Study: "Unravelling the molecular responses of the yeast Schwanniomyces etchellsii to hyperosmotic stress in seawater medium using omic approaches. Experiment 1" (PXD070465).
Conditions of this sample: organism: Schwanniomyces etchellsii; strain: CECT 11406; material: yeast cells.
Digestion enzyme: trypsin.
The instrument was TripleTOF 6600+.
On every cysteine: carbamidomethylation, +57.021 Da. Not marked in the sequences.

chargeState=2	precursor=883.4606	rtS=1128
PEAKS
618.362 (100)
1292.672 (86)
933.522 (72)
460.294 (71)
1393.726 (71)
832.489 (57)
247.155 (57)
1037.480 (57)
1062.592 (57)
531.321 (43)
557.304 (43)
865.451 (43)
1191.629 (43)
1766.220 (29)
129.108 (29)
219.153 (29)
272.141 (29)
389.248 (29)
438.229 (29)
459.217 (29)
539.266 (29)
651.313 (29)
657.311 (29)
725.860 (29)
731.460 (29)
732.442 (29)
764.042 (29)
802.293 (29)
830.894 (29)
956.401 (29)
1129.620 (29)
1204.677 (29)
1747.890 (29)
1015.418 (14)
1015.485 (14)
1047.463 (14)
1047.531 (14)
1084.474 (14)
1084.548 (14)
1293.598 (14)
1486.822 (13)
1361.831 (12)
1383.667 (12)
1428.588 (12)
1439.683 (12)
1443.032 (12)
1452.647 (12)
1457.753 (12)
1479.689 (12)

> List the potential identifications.
LASTTTEETTISAATLR (firm, 99%)

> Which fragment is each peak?
389.248 → y3
460.294 → y4
531.321 → y5
618.362 → y6
832.489 → y8
933.522 → y9
1062.592 → y10
1191.629 → y11
1292.672 → y12
1393.726 → y13
557.304 → b6-H2O

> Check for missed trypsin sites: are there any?
No missed sites.